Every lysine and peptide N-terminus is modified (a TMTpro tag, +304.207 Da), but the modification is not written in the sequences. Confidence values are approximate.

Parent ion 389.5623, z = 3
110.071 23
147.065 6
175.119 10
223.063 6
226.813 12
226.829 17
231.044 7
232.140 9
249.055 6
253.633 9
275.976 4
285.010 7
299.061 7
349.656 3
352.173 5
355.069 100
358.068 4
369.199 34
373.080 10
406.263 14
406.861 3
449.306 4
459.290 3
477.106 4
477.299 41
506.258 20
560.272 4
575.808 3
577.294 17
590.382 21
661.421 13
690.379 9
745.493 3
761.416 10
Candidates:
1. TAIAHHGR, confident, 99%
Formula: C44[13C]7H84N16[15N]2O13; Calculated mass: 1165.6641 Da; Bonds covered: 7 of 7; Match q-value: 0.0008; Residues whose order the peaks leave open: none
Assignments: 175.12 is y1+, 232.14 is y2+, 369.20 is y3+, 506.26 is y4+, 253.63 is y4++, 577.29 is y5+, 690.38 is y6+, 761.42 is y7+, 406.26 is b1+, 477.30 is b2+, 590.38 is b3+, 661.42 is b4+, 352.17 is y3-NH3+, 560.27 is y5-NH3+, 459.29 is b2-H2O+, 449.31 is a2+, 110.07 is imm. H

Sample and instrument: For digestion, trypsin was used. For these measurements the instrument was Orbitrap Fusion Lumos.